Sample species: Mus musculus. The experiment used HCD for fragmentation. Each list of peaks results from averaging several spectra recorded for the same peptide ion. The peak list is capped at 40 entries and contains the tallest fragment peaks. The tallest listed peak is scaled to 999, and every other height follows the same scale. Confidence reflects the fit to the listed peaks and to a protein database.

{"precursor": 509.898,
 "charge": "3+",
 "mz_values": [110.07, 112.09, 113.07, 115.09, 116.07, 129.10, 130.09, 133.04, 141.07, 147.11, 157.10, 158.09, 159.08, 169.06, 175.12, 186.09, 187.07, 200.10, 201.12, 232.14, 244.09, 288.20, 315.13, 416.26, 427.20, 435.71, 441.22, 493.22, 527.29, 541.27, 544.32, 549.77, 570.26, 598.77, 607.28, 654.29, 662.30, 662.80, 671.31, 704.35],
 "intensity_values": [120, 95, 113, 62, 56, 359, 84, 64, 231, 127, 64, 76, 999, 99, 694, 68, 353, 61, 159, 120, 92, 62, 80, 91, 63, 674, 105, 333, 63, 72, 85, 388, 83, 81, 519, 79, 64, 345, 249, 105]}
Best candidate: DAQDLDSGREHER (99%)
Modified residues: none | Elemental formula: C59H94N22O26 | Calculated monoisotopic mass: 1526.6710 Da | Explained intensity: 73% | Order not shown by the fragments: D1-A2, S7-R9, H11-E12
Ions assigned:
y1	175.12
y3	441.22
y4	570.26
y7 2+	435.71
y8 2+	493.22
y9 2+	549.77
y10 2+	607.28
y11 2+	671.31
b2	187.07
b3	315.13
y1-NH3	158.09
y7-NH3 2+	427.20
y10-NH3 2+	598.77
y11-H2O 2+	662.30
y11-NH3 2+	662.80
b2-H2O	169.06
a2	159.08
internal-AQ	200.10
internal-QD	244.09
imm H	110.07
imm R-NH3	112.09